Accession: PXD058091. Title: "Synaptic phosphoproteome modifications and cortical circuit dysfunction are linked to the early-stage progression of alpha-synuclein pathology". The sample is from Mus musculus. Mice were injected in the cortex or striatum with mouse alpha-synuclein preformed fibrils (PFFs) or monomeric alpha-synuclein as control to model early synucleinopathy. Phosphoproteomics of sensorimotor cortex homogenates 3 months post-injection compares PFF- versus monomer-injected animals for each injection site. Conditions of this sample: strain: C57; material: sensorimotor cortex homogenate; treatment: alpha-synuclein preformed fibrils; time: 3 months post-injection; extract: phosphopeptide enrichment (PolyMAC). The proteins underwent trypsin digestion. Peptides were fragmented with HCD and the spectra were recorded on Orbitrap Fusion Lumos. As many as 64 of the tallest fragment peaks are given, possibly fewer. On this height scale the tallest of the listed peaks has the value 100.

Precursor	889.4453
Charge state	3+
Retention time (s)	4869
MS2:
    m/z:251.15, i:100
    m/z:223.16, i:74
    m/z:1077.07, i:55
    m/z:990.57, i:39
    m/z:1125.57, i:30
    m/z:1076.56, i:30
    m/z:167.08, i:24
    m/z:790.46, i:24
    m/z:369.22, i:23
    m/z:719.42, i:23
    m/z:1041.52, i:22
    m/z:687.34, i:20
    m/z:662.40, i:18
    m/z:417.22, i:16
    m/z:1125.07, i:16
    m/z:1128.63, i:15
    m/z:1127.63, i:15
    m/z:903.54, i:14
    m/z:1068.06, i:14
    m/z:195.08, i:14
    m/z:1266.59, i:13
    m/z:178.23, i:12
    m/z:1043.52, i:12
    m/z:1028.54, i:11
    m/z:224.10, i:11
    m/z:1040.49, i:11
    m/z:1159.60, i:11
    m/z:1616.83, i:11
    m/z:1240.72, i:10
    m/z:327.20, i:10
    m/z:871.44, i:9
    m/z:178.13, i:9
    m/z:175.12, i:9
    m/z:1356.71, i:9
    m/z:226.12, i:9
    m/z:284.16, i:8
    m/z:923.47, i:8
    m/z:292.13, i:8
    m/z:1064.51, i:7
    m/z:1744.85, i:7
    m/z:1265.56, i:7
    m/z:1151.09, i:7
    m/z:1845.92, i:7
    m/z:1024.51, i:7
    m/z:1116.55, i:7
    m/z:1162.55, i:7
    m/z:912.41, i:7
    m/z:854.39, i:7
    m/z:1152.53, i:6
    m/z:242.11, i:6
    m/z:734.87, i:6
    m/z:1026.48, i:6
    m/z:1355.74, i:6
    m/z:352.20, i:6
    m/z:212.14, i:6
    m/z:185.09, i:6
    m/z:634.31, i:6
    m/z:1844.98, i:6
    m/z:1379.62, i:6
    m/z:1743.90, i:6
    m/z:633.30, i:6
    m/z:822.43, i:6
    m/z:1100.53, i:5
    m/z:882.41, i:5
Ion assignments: 175.12 -> y1+; 369.22 -> y3+; 662.40 -> y6+; 719.42 -> y7+; 790.46 -> y8+; 903.54 -> y9+; 990.57 -> y10+; 1127.63 -> y11+; 1240.72 -> y12+; 1355.74 -> y13+; 1743.90 -> y16+; 1076.56 -> y20++; 251.15 -> b2+; 352.20 -> y3-NH3+; 1068.06 -> y20-NH3++; 1159.60 -> y22-H3PO4++; 417.22 -> b4-H3PO4+; 223.16 -> a2+; 226.12 -> internal AGP; 1077.07 -> y20++ iso1; 1128.63 -> y11+ iso1
Suggested sequence: HLPS[Phospho]PPLTQEMDLHSIAGPPVPPR
Posterior probability: 95%
Modifications: phosphorylation on S4
Theoretical neutral mass: 2665.3088 Da
Intensity explained: 55%
Protein match: Son of sevenless homolog 1 (Sos1, Q62245)
Observed mass: 2665.314 Da